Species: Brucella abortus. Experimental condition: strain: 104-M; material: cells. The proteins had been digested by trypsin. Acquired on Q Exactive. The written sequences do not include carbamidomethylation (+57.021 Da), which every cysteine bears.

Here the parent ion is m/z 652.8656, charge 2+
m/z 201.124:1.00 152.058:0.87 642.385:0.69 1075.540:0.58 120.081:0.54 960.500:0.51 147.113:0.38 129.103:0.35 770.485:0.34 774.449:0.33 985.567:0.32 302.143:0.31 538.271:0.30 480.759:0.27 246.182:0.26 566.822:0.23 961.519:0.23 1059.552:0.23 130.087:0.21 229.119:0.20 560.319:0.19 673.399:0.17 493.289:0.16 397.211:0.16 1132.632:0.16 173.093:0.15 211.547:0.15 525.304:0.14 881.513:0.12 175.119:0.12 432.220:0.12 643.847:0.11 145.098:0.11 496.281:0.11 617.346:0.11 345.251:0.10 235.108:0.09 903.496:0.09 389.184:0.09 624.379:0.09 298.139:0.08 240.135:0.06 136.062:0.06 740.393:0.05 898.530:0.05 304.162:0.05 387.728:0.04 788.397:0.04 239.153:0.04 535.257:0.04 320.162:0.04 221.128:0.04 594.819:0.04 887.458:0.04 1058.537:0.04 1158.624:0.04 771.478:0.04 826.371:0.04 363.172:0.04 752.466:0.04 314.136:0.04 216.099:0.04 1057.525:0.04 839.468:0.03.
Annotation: 147.113 y1 | 246.182 y2 | 345.251 y3 | 642.385 y6 | 770.485 y7 | 898.530 y8 | 985.567 y9 | 493.289 y9^2 | 1132.632 y10 | 566.822 y10^2 | 617.346 y11^2 | 173.093 b2 | 320.162 b3 | 535.257 b5 | 1059.552 b10 | 1158.624 b11 | 129.103 y1-18 | 130.087 y1-17 | 624.379 y6-18 | 752.466 y7-18 | 881.513 y8-17 | 389.184 b4-18 | 145.098 a2 | 298.139 internal PAE | 397.211 internal PAEV | 496.281 internal PAEVV | 120.081 imm. F
Ranked matches: {"ATFSQKPAEVVK": "secure"}
PTMs: none; Share of listed intensity explained: 44%; Bond coverage: 9 of 11; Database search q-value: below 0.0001; Protein match: Large ribosomal subunit protein uL13 (rplM, Q57DW1); Precursor neutral mass: 1303.717 Da
Probable second peptide in the scan: DIDGETLKQER [z=2] - 175.119 y1 | 229.119 b2 | 304.162 y2 | 432.220 y3 | 560.319 y4 | 673.399 y5 | 774.449 y6 | 903.496 y7 | 1075.540 y9